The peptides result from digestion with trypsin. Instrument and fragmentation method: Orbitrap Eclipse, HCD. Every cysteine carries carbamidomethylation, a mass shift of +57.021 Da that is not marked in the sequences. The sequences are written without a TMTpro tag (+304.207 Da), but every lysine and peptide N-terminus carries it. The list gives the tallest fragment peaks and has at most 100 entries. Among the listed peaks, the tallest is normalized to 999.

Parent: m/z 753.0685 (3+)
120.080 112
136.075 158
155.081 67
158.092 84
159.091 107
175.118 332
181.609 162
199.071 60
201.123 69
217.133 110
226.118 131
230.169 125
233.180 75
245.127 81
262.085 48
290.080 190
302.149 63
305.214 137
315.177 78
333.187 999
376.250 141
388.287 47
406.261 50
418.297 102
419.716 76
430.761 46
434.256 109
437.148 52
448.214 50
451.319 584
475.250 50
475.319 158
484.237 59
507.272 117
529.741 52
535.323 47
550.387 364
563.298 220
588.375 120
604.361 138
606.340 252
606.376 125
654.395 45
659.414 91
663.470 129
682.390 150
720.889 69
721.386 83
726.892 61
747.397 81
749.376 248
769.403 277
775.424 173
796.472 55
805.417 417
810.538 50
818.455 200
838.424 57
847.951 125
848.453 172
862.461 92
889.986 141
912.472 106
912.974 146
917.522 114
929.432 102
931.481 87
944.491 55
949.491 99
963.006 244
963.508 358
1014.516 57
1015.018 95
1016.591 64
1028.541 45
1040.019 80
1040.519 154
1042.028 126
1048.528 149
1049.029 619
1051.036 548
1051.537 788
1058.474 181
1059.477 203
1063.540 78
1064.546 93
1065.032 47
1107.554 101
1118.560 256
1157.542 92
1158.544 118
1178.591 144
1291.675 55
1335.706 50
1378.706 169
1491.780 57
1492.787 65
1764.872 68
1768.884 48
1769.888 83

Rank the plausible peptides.
EEWISLAYRPFLDASR (0.99)

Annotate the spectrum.
| m/z | ion |
|---|---|
| 175.12 | y1 |
| 333.19 | y3 |
| 448.21 | y4 |
| 805.42 | y7 |
| 847.95 | y14^2+ |
| 912.47 | y15^2+ |
| 434.26 | b1 |
| 563.30 | b2 |
| 749.38 | b3 |
| 862.46 | b4 |
| 949.49 | b5 |
| 726.89 | b9^2+ |
| 775.42 | b10^2+ |
| 963.01 | b13^2+ |
| 158.09 | y1-NH3 |
| 245.13 | y2-NH3 |
| 315.18 | y3-H2O |
| 944.49 | y8-NH3 |
| 1107.55 | y9-NH3 |
| 1178.59 | y10-NH3 |
| 1291.68 | y11-NH3 |
| 1378.71 | y12-NH3 |
| 1491.78 | y13-NH3 |
| 931.48 | b5-H2O |
| 406.26 | a1 |
| 721.39 | a3 |
| 747.40 | precursor-NH3^3+ |
| 120.08 | imm. F |
| 136.08 | imm. Y |
| 159.09 | imm. W |
| 305.21 | tag ion |
| 848.45 | y14^2+ 13C |
| 912.97 | y15^2+ 13C |
| 963.51 | b13^2+ 13C |
| 1492.79 | y13-NH3 13C |
Another precursor seems to contribute: SDVYCEVCEFLVK/3 at m/z 752.72, with y1 451.32, b2 507.27, y2 550.39, b3 606.34, y3 663.47, b4 769.40, y4 810.54, b5 929.43, b6 1058.47, b7 1157.54